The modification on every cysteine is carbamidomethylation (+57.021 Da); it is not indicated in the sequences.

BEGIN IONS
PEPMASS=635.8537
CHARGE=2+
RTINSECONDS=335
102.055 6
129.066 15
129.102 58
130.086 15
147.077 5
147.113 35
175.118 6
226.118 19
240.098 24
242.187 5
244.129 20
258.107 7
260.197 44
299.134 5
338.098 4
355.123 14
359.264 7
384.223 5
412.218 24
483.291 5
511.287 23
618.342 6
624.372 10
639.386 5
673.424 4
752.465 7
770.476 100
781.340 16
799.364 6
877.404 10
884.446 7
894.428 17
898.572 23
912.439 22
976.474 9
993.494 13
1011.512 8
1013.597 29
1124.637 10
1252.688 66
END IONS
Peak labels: {"y7": 770.476, "y1-H2O": 129.102, "y2": 260.197, "y1": 147.113, "y9": 1013.597, "b2-H2O": 240.098, "int(PSNL)": 412.218, "int(PSNLV)": 511.287, "y8": 898.572, "b8": 912.439, "int(DK)": 244.129, "b8-H2O": 894.428, "b7-H2O": 781.340, "y1-NH3": 130.086, "b3-H2O": 355.123, "b9-H2O": 993.494, "int(PSNLVL)": 624.372, "y10-NH3": 1124.637, "b9": 1011.512, "y7-H2O": 752.465, "a8": 884.446, "y3": 359.264, "b2": 258.107, "a1": 102.055, "b7": 799.364, "y2-H2O": 242.187, "int(PSN)": 299.134, "y6": 673.424}
Candidate: EQDKPSNLVLK
Certainty: 99%
Chemical formula: C55H95N15O19; Calculated monoisotopic mass: 1269.6929 Da; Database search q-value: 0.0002; Measured neutral mass: 1269.693 Da; Stretches of unproven order: E1-Q2, S6-N7

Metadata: Cell lysate digested and fractionated offline (about 48 fractions); fractions analysed by LC-MS/MS on an Orbitrap Fusion Lumos, processed with MaxQuant. Digested with trypsin. The spectra were recorded on Orbitrap Fusion Lumos.